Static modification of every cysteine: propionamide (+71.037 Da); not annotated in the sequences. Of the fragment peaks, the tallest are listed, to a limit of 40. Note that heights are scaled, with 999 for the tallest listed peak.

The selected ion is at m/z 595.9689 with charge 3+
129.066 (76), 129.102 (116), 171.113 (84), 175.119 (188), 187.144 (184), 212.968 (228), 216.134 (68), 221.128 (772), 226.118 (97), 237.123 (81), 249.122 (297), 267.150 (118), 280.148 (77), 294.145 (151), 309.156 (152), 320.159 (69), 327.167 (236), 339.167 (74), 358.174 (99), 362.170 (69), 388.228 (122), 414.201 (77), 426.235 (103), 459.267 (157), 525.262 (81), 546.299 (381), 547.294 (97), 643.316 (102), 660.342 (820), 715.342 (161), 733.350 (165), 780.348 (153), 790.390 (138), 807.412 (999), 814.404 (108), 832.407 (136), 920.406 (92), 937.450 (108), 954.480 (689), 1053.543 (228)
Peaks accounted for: 175.119 [y1 +R], 388.228 [y3 +NV], 459.267 [y4 +A], 546.299 [y5 +S], 660.342 [y6 +N], 807.412 [y7 +F], 954.480 [y8 +F], 1053.543 [y9 +V], 249.122 [b2 +TF], 320.159 [b3 +A], 733.350 [b7], 832.407 [b8 +V], 643.316 [y6-17], 790.390 [y7-17], 937.450 [y8-17], 715.342 [b7-18], 814.404 [b8-18], 221.128 [a2], 309.156 [int PTQ-18], 327.167 [int PTQ], 426.235 [int PTQV]
Assignment: TFASPTQVFFNSANVR, almost certain, 99%
Formula: C81H120N22O24
Calculated monoisotopic mass: 1784.8846 Da
Mass error: +0.2 ppm
Cleavages seen: 10 of 15
Protein: ATP synthase F(1) complex subunit delta, mitochondrial (ATP5F1D, P05630)
Residues: 41-56
Neutral mass: 1784.885 Da
Specificity: one end was not made by the enzyme

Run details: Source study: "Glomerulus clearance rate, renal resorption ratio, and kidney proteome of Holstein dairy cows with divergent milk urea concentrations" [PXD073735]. Source organism: Bos taurus. Sample conditions: strain: German Holstein; material: kidney cortex and medulla; medium: total mixed ration, 15% crude protein. Protein digestion was performed with trypsin. Instrument = Q Exactive HF.